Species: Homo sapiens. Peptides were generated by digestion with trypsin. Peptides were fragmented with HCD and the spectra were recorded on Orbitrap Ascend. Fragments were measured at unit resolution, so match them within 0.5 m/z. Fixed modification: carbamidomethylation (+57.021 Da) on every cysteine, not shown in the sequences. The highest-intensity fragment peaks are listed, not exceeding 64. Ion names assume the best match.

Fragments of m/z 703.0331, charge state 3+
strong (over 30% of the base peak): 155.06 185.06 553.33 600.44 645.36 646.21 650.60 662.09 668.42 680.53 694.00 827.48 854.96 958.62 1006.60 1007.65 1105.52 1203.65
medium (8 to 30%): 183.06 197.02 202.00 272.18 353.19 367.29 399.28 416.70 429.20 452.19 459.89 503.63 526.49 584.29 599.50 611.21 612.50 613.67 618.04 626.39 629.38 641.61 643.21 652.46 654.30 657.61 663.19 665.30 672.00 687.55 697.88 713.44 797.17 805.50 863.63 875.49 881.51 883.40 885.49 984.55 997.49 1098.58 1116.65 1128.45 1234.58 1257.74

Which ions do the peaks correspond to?
185.06  y1 +R(+10)
875.49  y7
1257.74  y11
629.38  y11 2+
697.88  y12 2+ +H
805.50  y14 2+ +NT
854.96  y15 2+ +V
997.49  y18 2+ +GEV
399.28  b4
612.50  b6 +VN
713.44  b7 +T
665.30  b13 2+
272.18  a3
584.29  a6

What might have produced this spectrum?
LGEVVNTHGPVEPDK(+8)DNIR(+10)
Probability correct: 99%
Lower-ranked matches: none close